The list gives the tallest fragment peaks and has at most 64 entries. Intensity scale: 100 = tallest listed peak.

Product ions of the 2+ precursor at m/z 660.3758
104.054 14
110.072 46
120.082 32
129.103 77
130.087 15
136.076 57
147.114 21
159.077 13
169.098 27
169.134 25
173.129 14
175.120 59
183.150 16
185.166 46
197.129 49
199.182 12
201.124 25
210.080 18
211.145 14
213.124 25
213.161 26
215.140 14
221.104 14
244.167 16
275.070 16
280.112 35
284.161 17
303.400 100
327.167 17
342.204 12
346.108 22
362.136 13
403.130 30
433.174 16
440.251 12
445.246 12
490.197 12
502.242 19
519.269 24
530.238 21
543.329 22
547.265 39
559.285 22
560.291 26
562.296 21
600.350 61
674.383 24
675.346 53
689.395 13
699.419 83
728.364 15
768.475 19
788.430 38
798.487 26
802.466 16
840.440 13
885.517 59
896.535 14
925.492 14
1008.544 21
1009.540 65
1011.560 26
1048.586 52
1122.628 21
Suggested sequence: TGIYSVVGPGTLR
Confidence: secure
Not ruled out: none
Modifications: none; Theoretical neutral mass: 1318.7245 Da; Precursor mass error: +9.5 ppm; Explained intensity: 25%; Backbone bonds with an ion: 8 of 12; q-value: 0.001; Source protein: CD109 antigen (Tep2, Q9NFV7); Residues: 20-32; Observed mass: 1318.737 Da
What each peak is:
| m/z | ion |
|---|---|
| 136.08 | immonium Y |
| 159.08 | b2 |
| 175.12 | y1 |
| 244.17 | a3 |
| 543.33 | y5 |
| 600.35 | y6 |
| 699.42 | y7 |
| 798.49 | y8 |
| 885.52 | y9 |
| 1048.59 | y10 |

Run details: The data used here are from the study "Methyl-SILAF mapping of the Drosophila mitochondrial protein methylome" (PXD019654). The sample under study is from Drosophila melanogaster. Enzymatic digestion was performed using trypsin. Peptides were fragmented with HCD.